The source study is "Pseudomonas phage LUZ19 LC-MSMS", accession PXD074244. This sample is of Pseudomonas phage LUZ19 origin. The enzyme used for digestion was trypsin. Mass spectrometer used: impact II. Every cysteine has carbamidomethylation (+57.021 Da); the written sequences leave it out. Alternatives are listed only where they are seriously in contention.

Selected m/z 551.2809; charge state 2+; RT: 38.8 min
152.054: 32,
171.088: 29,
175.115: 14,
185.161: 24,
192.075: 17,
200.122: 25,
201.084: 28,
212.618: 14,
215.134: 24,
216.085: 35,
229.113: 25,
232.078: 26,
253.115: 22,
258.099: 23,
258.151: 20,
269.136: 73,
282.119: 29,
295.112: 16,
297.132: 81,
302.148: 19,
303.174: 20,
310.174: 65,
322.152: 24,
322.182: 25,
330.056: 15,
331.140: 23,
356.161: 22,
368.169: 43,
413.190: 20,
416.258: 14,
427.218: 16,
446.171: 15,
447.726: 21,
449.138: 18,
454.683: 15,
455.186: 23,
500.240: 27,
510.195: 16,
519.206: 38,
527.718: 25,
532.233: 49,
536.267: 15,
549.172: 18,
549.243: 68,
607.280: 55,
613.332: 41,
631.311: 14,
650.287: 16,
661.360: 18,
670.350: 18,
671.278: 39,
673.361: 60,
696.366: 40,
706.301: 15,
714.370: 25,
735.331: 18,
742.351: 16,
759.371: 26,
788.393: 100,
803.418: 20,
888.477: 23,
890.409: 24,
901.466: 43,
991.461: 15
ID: AELDGQELAR
Confidence in the match: low
Assignments: 788.393: y7; 673.361: y6; 901.466: y8; 201.084: b2